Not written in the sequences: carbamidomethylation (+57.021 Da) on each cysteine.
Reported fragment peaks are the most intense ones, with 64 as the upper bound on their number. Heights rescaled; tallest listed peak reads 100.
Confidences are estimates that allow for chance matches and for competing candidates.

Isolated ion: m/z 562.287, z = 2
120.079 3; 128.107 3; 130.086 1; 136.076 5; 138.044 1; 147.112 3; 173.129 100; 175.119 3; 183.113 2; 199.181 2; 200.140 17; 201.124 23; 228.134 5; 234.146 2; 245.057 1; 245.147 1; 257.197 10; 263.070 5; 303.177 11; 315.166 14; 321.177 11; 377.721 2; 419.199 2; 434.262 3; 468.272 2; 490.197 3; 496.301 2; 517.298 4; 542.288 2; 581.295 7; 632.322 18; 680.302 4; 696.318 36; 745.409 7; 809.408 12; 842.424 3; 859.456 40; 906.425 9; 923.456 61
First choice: SINIDM(ox)ISSK [99%]
Modified residues: oxidation on M6
Chemical formula: C46H82N12O18S
Monoisotopic mass: 1122.5591 Da
Explained intensity: 87%
Bond coverage: 8 of 9
From protein: Eukaryotic translation initiation factor 3 subunit E (PF3D7_0528200, Q8I3I5)
Residues the ladder does not order: S1-I2
Labelled peaks:
  130.086 y1-NH3
  147.112 y1
  173.129 a2
  183.113 b2-H2O
  200.140 internal IN-CO
  201.124 b2
  228.134 internal IN
  234.146 y2
  263.070 internal DM(ox)
  315.166 b3
  321.177 y3
  434.262 y4
  490.197 internal NIDM(ox)
  517.298 y5-CH4SO
  581.295 y5
  632.322 y6-CH4SO
  696.318 y6
  745.409 y7-CH4SO
  809.408 y7
  859.456 y8-CH4SO
  906.425 y8-NH3
  923.456 y8

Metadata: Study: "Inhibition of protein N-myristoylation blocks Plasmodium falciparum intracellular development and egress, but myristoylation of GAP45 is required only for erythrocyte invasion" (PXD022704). Taxon: Plasmodium falciparum 3D7. Saponin-lysed parasites; YnMyr-labelled proteins clicked to AzTB biotin, neutravidin-enriched, reduced, alkylated, on-bead trypsin digested, StageTip desalted; nanoLC C18 50 cm, Q Exactive DDA HCD, label-free quantification. Sample conditions: strain: 3D7; material: schizont-stage parasites (saponin-lysed infected erythrocytes); treatment: vehicle (DMSO); time: 11 hours labelling, 34 to 45 hours post-invasion; medium: RPMI 1640 with Albumax II; extract: YnMyr-labelled proteins, neutravidin enriched. The peptides come from proteins digested with trypsin. Analysis was carried out on Q Exactive.